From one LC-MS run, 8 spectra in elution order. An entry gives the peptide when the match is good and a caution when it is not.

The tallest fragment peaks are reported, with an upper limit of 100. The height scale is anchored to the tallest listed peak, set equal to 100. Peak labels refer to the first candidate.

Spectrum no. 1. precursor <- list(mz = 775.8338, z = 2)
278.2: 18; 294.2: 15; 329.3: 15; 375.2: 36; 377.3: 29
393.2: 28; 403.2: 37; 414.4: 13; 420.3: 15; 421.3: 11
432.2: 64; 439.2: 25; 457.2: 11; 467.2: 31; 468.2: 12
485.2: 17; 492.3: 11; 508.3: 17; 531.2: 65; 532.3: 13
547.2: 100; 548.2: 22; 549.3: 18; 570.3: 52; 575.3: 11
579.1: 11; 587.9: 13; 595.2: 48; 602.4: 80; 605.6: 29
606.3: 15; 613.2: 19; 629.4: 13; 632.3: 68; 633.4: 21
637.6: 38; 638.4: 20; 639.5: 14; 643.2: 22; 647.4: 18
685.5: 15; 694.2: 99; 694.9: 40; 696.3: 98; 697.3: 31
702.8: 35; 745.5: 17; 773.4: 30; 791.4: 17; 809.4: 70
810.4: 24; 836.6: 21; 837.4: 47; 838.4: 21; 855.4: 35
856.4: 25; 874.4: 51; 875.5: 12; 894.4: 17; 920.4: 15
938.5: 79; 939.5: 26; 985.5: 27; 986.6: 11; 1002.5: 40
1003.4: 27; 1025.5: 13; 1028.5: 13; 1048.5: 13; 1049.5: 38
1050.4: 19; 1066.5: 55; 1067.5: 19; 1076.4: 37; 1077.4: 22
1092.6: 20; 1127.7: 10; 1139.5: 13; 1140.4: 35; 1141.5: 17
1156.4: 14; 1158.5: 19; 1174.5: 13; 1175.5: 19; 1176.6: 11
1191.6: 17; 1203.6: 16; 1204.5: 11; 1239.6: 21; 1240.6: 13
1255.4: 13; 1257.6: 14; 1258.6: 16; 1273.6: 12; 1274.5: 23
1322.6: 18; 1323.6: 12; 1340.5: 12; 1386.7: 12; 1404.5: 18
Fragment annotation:
294.2 y2
393.2 y3
508.3 y4
696.3 y6
809.4 y7
938.5 y8
1066.5 y9
1203.6 y10
602.4 y10²⁺
1274.5 y11
485.2 b4
613.2 b5
855.4 b7
1158.5 b10
1257.6 b11
1404.5 b12
375.2 y3-H2O
791.4 y7-H2O
1048.5 y9-H2O
467.2 b4-H2O
595.2 b5-H2O
837.4 b7-H2O
894.4 b8-H2O
1025.5 b9-H2O
1140.4 b10-H2O
1239.6 b11-H2O
457.2 a4
468.2 b4-H2O 13C
697.3 y6 13C
810.4 y7 13C
856.4 b7 13C
939.5 y8 13C
1067.5 y9 13C
1204.5 y10 13C
1240.6 b11-H2O 13C
Candidate peptides:
1. EM[Oxidation]AHQELGMDVM[Oxidation]K (0.70)
2. EM[Oxidation]AHQELGM[Oxidation]DVMK (0.30)
These differ only in where the modification sits.
Species: Bdellovibrio bacteriovorus

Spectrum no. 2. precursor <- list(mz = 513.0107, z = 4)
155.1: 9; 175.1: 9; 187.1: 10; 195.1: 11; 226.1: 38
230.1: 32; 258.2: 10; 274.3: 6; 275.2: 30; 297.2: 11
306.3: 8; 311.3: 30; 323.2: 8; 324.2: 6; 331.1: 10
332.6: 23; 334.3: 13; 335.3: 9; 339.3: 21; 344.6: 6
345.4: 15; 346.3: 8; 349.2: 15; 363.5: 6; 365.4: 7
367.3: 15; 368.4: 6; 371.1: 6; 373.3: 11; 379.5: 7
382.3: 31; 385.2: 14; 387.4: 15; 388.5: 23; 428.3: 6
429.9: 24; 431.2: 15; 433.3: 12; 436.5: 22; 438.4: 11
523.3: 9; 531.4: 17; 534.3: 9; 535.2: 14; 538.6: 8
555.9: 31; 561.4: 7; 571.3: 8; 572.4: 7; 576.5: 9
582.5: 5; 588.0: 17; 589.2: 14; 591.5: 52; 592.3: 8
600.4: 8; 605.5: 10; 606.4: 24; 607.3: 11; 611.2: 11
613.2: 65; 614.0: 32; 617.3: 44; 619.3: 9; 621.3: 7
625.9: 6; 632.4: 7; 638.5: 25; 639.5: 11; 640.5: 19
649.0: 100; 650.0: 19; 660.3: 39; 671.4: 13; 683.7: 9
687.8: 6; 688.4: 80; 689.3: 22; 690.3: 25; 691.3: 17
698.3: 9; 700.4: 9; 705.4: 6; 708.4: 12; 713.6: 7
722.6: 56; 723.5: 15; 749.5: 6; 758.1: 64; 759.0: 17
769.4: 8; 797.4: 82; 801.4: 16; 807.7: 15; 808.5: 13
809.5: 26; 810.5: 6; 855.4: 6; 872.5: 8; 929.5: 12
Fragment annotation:
175.1 y1
555.9 y9²⁺
591.5 y10²⁺
649.0 y11²⁺
722.6 y12²⁺
758.1 y13²⁺
807.7 y14²⁺
195.1 b2
323.2 b3
535.2 b5
606.4 b6
571.3 y5-H2O
607.3 b6 13C
Candidate peptides:
1. GHQLVAFDADHIRPTTDR (0.99)
Theoretical neutral mass: 2048.0188 Da | Share of listed intensity explained: 22% | Species: Bdellovibrio bacteriovorus | Order taken from the database: G1-H2, D10-D17

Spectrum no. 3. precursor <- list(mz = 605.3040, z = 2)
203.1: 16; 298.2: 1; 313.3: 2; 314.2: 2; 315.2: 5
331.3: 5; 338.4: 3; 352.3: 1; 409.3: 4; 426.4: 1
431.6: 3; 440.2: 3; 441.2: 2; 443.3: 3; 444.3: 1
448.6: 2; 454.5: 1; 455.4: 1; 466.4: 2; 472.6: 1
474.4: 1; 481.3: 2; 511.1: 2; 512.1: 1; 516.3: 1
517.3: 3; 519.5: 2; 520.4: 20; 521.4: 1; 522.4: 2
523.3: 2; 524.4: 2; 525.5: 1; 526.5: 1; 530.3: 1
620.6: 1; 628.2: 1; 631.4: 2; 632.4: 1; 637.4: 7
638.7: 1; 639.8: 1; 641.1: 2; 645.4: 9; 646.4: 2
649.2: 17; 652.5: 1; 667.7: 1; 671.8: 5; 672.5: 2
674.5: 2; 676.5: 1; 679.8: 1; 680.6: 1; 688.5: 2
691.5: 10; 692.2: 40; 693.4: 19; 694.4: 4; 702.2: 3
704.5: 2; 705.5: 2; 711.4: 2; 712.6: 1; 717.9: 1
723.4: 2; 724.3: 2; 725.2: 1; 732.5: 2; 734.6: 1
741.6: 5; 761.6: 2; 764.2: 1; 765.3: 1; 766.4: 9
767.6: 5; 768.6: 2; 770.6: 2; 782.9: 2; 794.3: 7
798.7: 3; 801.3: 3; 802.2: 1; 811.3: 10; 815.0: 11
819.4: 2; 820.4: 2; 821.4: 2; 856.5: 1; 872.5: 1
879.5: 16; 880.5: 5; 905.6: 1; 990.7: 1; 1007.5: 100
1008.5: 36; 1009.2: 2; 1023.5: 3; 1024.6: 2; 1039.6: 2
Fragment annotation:
338.4 y2
409.3 y3
637.4 y5
766.4 y6
879.5 y7
1039.6 y8
520.4 y8²⁺
331.3 b3
313.3 b3-H2O
1007.5 a9
767.6 y6 13C
880.5 y7 13C
Candidate peptides:
1. VAC[Carbamidomethyl]LEEVAYR (0.90)
Theoretical neutral mass: 1208.5860 Da | Share of listed intensity explained: 36% | Order taken from the database: V1-A2, E6-V7, Y9-R10

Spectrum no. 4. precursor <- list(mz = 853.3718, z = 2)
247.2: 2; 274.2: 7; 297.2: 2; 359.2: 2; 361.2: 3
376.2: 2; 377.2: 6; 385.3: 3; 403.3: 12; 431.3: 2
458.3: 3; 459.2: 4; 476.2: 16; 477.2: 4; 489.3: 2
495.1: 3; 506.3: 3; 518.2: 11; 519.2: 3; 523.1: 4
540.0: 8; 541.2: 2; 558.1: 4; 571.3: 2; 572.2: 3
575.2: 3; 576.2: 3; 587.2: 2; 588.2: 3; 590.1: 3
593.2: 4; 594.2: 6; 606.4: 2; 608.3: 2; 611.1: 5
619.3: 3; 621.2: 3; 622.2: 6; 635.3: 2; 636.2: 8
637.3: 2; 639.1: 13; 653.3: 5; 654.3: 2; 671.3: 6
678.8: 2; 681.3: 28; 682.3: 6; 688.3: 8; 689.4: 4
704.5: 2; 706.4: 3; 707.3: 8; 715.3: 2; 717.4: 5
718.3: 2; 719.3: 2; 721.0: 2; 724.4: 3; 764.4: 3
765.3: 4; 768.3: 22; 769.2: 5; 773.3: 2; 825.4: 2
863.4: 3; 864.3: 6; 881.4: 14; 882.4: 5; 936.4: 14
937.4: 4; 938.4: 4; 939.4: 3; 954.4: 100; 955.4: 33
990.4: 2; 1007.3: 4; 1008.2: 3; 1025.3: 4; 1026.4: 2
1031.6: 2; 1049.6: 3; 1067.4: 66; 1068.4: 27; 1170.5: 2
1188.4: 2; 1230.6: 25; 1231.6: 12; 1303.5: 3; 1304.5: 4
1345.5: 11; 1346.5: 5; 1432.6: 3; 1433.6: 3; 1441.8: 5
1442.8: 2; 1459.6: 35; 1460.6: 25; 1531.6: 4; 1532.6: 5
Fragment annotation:
274.2 y2
403.3 y3
518.2 y4
681.3 y5
768.3 y6
825.4 y7
954.4 y8
1067.4 y9
1230.6 y10
1345.5 y11
1459.6 y12
247.2 b2
361.2 b3
476.2 b4
639.1 b5
881.4 b7
938.4 b8
1025.3 b9
1188.4 b10
1303.5 b11
1432.6 b12
1531.6 b13
936.4 y8-H2O
459.2 b4-NH3
621.2 b5-H2O
622.2 b5-NH3
863.4 b7-H2O
864.3 b7-NH3
1007.3 b9-H2O
1170.5 b10-H2O
724.4 a6
477.2 b4 13C
519.2 y4 13C
682.3 y5 13C
769.2 y6 13C
882.4 b7 13C
939.4 b8 13C
955.4 y8 13C
1008.2 b9-H2O 13C
1026.4 b9 13C
1068.4 y9 13C
1231.6 y10 13C
1346.5 y11 13C
1460.6 y12 13C
Candidate peptides:
1. VM[Oxidation]NDYLEGSYDEVR (0.99)
Theoretical neutral mass: 1704.7301 Da | Share of listed intensity explained: 74% | Species: Bdellovibrio bacteriovorus | Order taken from the database: V1-M2

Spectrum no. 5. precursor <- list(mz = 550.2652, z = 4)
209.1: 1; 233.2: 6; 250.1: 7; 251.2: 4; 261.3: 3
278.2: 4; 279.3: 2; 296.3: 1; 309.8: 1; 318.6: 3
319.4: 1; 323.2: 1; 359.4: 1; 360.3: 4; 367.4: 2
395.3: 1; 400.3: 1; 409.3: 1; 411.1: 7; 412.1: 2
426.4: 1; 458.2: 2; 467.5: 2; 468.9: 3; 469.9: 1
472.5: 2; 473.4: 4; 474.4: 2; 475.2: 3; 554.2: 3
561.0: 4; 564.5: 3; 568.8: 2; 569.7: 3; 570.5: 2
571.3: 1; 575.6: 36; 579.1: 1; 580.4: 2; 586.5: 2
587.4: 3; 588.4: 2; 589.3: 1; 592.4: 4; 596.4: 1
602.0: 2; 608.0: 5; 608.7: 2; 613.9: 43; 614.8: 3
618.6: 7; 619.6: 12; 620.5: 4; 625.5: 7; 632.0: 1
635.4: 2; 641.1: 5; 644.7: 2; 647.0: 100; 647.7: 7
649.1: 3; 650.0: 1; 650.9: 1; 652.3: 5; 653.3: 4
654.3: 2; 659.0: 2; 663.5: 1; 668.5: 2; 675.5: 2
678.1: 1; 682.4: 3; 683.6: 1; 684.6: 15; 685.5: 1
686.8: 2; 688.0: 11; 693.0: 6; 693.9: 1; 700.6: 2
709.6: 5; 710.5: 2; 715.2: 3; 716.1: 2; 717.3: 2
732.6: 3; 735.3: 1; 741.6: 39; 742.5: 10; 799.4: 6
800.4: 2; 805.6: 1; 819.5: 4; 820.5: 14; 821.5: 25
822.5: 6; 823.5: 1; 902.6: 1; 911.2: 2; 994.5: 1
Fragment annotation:
278.2 y2
652.3 y5
799.4 y6
619.6 y10²⁺
693.0 y11²⁺
741.6 y12²⁺
575.6 y14³⁺
613.9 y15³⁺
647.0 y16³⁺
360.3 b3
475.2 b4
233.2 a2
800.4 y6 13C
Candidate peptides:
1. M[Oxidation]LVDNKPFTEAHFNLM[Oxidation]MK (0.85)
2. M[Oxidation]LVDNKPFTEAHFNLMM[Oxidation]K (0.10)
These differ only in where the modification sits.
Theoretical neutral mass: 2197.0370 Da | Share of listed intensity explained: 49% | Species: Bdellovibrio bacteriovorus | Order taken from the database: M1-L2, N5-K6, T9-H12, N14-M16, M17-K18

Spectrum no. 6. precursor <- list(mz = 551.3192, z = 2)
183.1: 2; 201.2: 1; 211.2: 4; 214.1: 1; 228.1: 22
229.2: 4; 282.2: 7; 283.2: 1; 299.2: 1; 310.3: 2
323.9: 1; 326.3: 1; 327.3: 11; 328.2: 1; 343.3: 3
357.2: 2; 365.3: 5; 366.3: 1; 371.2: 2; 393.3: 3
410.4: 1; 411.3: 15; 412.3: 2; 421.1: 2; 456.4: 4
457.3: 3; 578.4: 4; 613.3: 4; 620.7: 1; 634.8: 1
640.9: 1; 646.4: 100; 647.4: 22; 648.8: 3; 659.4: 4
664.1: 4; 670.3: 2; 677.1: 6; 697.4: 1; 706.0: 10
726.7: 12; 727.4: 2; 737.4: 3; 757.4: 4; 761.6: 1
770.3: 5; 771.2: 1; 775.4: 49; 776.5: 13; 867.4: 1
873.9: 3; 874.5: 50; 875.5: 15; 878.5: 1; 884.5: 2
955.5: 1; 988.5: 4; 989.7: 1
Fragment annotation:
365.3 y3
646.4 y6
775.4 y7
874.5 y8
988.5 y9
228.1 b2
327.3 b3
456.4 b4
737.4 b7
884.5 b8
955.5 b9
757.4 y7-H2O
211.2 b2-NH3
310.3 b3-NH3
366.3 y3 13C
647.4 y6 13C
776.5 y7 13C
875.5 y8 13C
989.7 y9 13C
Candidate peptides:
1. LNVEPALFAK (0.99)
Theoretical neutral mass: 1100.6230 Da | Share of listed intensity explained: 72% | Species: Bdellovibrio bacteriovorus | Order taken from the database: P5-L7

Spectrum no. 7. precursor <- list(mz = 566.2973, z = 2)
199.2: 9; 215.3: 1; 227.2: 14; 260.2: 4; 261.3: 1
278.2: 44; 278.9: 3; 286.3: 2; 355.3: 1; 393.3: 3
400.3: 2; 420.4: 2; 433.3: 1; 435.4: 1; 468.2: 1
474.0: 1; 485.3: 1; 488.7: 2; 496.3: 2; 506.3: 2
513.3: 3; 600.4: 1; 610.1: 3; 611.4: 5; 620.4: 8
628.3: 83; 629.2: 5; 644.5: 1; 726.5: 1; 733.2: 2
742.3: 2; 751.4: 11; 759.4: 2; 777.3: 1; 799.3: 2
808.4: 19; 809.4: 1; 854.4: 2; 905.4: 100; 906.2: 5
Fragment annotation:
278.2 y2
393.3 y3
506.3 y4
620.4 y5
751.4 y6
808.4 y7
905.4 y8
227.2 b2
854.4 b8
260.2 y2-H2O
199.2 a2
809.4 y7 13C
906.2 y8 13C
Candidate peptides:
1. ILPGMNLDMK (0.99)
Theoretical neutral mass: 1130.5828 Da | Share of listed intensity explained: 62% | Species: Bdellovibrio bacteriovorus | Order taken from the database: M9-K10

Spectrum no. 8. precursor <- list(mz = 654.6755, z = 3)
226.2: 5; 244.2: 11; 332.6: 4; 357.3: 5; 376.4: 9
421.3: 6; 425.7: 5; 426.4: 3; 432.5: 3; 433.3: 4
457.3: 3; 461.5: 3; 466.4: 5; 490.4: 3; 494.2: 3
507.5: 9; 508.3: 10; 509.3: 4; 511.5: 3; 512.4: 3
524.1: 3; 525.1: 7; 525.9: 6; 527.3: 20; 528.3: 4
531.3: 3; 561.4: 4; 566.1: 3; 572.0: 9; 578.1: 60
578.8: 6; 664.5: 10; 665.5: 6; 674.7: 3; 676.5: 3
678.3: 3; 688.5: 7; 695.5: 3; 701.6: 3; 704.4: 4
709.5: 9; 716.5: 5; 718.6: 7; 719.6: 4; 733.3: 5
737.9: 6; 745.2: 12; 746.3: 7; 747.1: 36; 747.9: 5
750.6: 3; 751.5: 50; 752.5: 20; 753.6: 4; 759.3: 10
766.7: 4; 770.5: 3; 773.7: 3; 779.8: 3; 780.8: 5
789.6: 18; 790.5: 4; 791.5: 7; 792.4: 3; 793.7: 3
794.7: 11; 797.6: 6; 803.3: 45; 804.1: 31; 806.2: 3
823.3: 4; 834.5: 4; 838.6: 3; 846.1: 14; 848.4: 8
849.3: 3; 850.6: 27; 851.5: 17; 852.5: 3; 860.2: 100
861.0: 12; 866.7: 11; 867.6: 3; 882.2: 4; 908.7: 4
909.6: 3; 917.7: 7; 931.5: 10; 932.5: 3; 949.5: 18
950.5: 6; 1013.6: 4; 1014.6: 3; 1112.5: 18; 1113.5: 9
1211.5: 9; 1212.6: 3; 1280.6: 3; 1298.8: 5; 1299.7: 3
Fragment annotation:
244.2 y2
357.3 y3
527.3 y5
664.5 y6
751.5 y7
376.4 y7²⁺
850.6 y8
1013.6 y9
507.5 y9²⁺
716.5 y13²⁺
794.7 y14²⁺
866.7 y16²⁺
578.1 y16³⁺
531.3 b5
678.3 b6
791.5 b7
848.4 b8
949.5 b9
1112.5 b10
1211.5 b11
747.1 b14²⁺
803.3 b15²⁺
860.2 b16²⁺
226.2 y2-H2O
931.5 b9-H2O
1280.6 b12-H2O
709.5 b13-H2O²⁺
528.3 y5 13C
752.5 y7 13C
792.4 b7 13C
849.3 b8 13C
851.5 y8 13C
950.5 b9 13C
1014.6 y9 13C
1113.5 b10 13C
1212.6 b11 13C
Candidate peptides:
1. DDSGRFLGTYVSHGILPK (0.99)
Theoretical neutral mass: 1961.0007 Da | Share of listed intensity explained: 62% | Species: Bdellovibrio bacteriovorus | Order taken from the database: S3-G4, P17-K18

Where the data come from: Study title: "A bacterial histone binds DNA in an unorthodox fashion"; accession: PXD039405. Sample conditions: organism: Bdellovibrio bacteriovorus; material: cells; extract: sucrose gradient top fraction (soluble cytosolic proteins); method: LTQ Orbitrap Velos, CID, 120 min stepped gradient. Digestion protease: trypsin. Peptide fragmentation: CID. Fragment m/z values are accurate only to about 0.5.